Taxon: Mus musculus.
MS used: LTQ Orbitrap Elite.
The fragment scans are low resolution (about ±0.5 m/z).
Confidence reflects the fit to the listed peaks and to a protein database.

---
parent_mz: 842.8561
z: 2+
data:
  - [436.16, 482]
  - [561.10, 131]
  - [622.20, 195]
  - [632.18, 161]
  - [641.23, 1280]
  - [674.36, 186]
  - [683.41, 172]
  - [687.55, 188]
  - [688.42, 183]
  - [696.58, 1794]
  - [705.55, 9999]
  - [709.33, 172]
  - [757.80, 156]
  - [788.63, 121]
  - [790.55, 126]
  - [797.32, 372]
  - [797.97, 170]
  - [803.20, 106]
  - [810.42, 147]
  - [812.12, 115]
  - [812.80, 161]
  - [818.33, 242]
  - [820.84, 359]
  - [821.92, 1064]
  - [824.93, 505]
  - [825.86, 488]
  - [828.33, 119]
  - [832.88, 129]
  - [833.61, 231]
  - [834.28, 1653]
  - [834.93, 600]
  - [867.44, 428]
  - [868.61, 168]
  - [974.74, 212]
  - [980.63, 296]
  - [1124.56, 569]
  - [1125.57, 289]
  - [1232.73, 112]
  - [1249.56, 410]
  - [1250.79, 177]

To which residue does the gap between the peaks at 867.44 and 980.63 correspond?
The residue matching the gap of 113.19 is leucine or isoleucine (L/I), residue mass 113.08.

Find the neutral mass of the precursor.
Subtract 1.00728 from the m/z and multiply the result by 2: 1683.698 Da.

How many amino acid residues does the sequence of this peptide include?
Number of residues: 15.

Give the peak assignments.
{"y3 +TC(cam)R": 436.16, "y8": 867.44, "y9 +L": 980.63, "y11 +GS": 1124.56, "y12(2+) +R": 641.23, "b7": 818.33, "b12": 1249.56, "y13-18(2+)": 696.58, "y13(2+) or b6": 705.55, "y8+i": 868.61, "y11+i": 1125.57}

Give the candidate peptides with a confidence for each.
C(cam)DERGSLGTSGETC(cam)R
Est. probability: 99%